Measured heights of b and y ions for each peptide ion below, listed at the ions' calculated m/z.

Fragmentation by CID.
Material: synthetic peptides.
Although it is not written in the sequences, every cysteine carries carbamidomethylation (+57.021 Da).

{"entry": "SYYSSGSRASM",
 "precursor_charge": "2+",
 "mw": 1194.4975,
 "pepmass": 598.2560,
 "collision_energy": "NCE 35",
 "mz_array": [237.090,251.103,276.134,308.127,348.161,414.166,444.696,464.229,473.208,480.215,501.198,523.731,551.261,554.740,588.230,608.282,645.251,695.314,732.284,782.346,888.385,945.409,959.422,1046.454],
 "intensity_array": [26,44,6,7,1,38,4,24,52,16,34,63,25,6,1,62,9,53,14,100,29,73,48,38],
 "annotation": ["y2","b2","y5²⁺","y3","y7²⁺","b3","b8²⁺","y4","y9²⁺","b9²⁺","b4","b10²⁺","y5","y10²⁺","b5","y6","b6","y7","b7","y8","b8","y9","b9","b10"]}

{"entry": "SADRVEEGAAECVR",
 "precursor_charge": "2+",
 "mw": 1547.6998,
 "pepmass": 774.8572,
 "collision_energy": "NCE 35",
 "mz_array": [274.103,274.187,394.183,422.693,430.204,434.218,446.203,458.212,510.724,529.273,558.252,560.259,563.261,634.298,638.267,638.309,658.315,687.801,695.823,705.335,731.341,762.356,787.358,844.380,891.399,915.417,986.454,1020.441,1115.496,1119.510,1275.527,1275.611,1374.595],
 "intensity_array": [2,2,1,1,9,15,1,1,1,3,1,1,5,8,100,100,27,5,7,5,2,47,21,3,33,10,9,22,24,19,6,6,7],
 "annotation": ["b3","y2","b7²⁺","b8²⁺","b4","y3","y8²⁺","b9²⁺","y9²⁺","b5","b11²⁺","y10²⁺","y4","y5","b12²⁺","y11²⁺","b6","b13²⁺","y12²⁺","y6","y13²⁺","y7","b7","b8","y8","b9","b10","y9","b11","y10","b12","y11","b13"]}

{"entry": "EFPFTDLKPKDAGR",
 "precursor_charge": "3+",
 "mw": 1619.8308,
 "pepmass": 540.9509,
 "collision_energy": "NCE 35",
 "mz_array": [175.119,209.606,232.140,273.653,277.118,303.178,322.180,374.171,386.227,418.204,442.769,489.750,500.283,521.239,538.277,546.299,550.807,622.287,624.341,643.352,659.838,672.867,695.356,723.867,737.314,746.401,771.447,850.398,884.531,978.493,999.558],
 "intensity_array": [1,1,1,1,5,4,6,1,4,2,36,2,11,1,1,1,12,1,16,5,2,100,1,3,1,1,1,1,1,1,1],
 "annotation": ["y1","y4²⁺","y2","y5²⁺","b2","y3","y6²⁺","b3","y7²⁺","y4","y8²⁺","b8²⁺","y9²⁺","b4","b9²⁺","y5","y10²⁺","b5","y11²⁺","y6","b11²⁺","y12²⁺","b12²⁺","b13²⁺","b6","y13²⁺","y7","b7","y8","b8","y9"]}

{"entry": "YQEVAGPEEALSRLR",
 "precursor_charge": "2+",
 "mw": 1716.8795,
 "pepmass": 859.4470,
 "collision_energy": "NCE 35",
 "mz_array": [288.203,292.129,421.172,444.304,487.275,520.240,531.336,535.801,564.312,591.277,599.831,644.420,648.299,649.365,713.886,715.457,745.352,772.391,777.915,844.500,874.394,973.543,1003.437,1070.595,1074.474,1127.617,1187.558,1198.654,1274.590,1297.722,1426.765,1430.691,1543.775,1554.823],
 "intensity_array": [9,34,42,5,5,17,10,16,64,16,43,9,5,100,55,80,5,5,15,70,6,4,12,17,4,36,4,27,3,5,6,16,38,1],
 "annotation": ["y2","b2","b3","y3","y8²⁺","b4","y4","y9²⁺","y10²⁺","b5","y11²⁺","y5","b6","y12²⁺","y13²⁺","y6","b7","b14²⁺","y14²⁺","y7","b8","y8","b9","y9","b10","y10","b11","y11","b12","y12","y13","b13","b14","y14"]}

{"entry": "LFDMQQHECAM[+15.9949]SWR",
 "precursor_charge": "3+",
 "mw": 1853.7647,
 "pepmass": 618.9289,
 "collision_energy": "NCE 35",
 "mz_array": [175.119,181.103,261.160,298.136,333.655,361.198,376.187,413.670,448.230,478.192,507.227,515.227,546.721,595.242,595.266,610.750,630.760,635.286,666.303,674.780,704.278,740.300,763.344,797.813,826.333,840.834,871.348,900.403,955.376,1029.446,1092.435,1189.476,1220.494,1260.514,1479.593,1494.581],
 "intensity_array": [1,1,5,1,1,1,3,1,1,1,1,1,2,2,2,3,1,1,4,4,1,11,1,100,1,1,15,1,1,1,1,1,1,1,1,1],
 "annotation": ["y1","y2²⁺","b2","y4²⁺","y5²⁺","y2","b3","y6²⁺","y3","y7²⁺","b4","b8²⁺","y8²⁺","b9²⁺","y4","y9²⁺","b10²⁺","b5","y5","y10²⁺","b11²⁺","y11²⁺","b6","y12²⁺","y6","b13²⁺","y13²⁺","b7","y7","b8","y8","b9","y9","b10","y11","b12"]}

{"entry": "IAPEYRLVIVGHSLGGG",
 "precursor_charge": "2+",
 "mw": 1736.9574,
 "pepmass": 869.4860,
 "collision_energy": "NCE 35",
 "mz_array": [282.181,303.166,342.177,390.198,411.224,448.253,471.774,527.257,528.316,574.287,582.846,584.279,606.361,664.378,674.890,683.347,718.406,730.388,774.948,777.425,796.431,803.459,812.944,831.970,843.472,895.500,942.541,1008.584,1055.625,1154.693,1164.685,1211.715,1327.748,1348.774,1435.806,1456.791,1548.890,1553.844],
 "intensity_array": [1,1,1,4,1,1,1,5,2,1,3,30,1,9,12,26,24,4,9,100,21,25,10,21,6,2,25,3,33,57,4,13,3,7,1,1,1,3],
 "annotation": ["b3","y4","y8²⁺","y5","b4","y10²⁺","b8²⁺","y6","b9²⁺","b5","y12²⁺","y7","b11²⁺","y13²⁺","b12²⁺","y8","b13²⁺","b6","b14²⁺","y15²⁺","y9","b15²⁺","y16²⁺","b16²⁺","b7","y10","b8","y11","b9","b10","y12","b11","y13","b12","b13","y14","b14","y15"]}